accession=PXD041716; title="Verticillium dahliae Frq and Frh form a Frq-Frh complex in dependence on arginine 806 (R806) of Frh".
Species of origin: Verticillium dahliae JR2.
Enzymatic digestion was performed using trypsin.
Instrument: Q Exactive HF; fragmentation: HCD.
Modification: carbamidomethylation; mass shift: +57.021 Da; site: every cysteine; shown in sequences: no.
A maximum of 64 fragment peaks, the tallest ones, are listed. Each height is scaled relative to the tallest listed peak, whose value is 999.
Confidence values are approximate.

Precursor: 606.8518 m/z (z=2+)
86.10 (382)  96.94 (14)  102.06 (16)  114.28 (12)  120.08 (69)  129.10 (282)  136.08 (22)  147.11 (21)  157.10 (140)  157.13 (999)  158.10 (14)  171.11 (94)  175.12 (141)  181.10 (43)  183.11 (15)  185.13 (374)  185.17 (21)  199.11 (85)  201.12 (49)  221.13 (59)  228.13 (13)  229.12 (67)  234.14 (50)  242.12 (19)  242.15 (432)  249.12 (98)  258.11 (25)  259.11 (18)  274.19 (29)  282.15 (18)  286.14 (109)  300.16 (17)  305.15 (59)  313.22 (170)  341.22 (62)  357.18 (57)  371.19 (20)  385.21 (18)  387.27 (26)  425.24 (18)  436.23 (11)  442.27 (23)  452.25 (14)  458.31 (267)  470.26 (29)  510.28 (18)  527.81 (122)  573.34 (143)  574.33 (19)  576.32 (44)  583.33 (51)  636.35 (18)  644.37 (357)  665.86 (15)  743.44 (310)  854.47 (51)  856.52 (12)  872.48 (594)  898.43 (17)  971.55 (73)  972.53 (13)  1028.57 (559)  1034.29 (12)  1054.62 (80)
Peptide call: AIGVEVADALVR
Est. probability: 99%
Mods: none
Monoisotopic mass: 1211.6874 Da
Explained intensity: 84%
Backbone bonds with an ion: 10 of 11
Protein: 2-oxoglutarate reductase (BJF96_g5875, A0A2J8F126)
Species: Verticillium dahliae
Order not fixed by the main ion series: A1-I2
Assigned peaks: 86.10 -> imm(L/I), 102.06 -> imm(E), 129.10 -> GV-CO internal, 157.10 -> GV internal, 157.13 -> a2, 171.11 -> IG internal, 175.12 -> y1, 185.13 -> b2, 201.12 -> VE-CO internal, 229.12 -> VE internal, 242.15 -> b3, 258.11 -> ADA internal, 274.19 -> y2, 282.15 -> EVA-H2O internal, 286.14 -> GVE internal, 300.16 -> EVA internal, 313.22 -> a4, 341.22 -> b4, 357.18 -> VADA internal, 387.27 -> y3, 452.25 -> b5-H2O, 458.31 -> y4, 470.26 -> b5, 573.34 -> y5, 644.37 -> y6, 743.44 -> y7, 854.47 -> y8-H2O, 872.48 -> y8, 971.55 -> y9, 1028.57 -> y10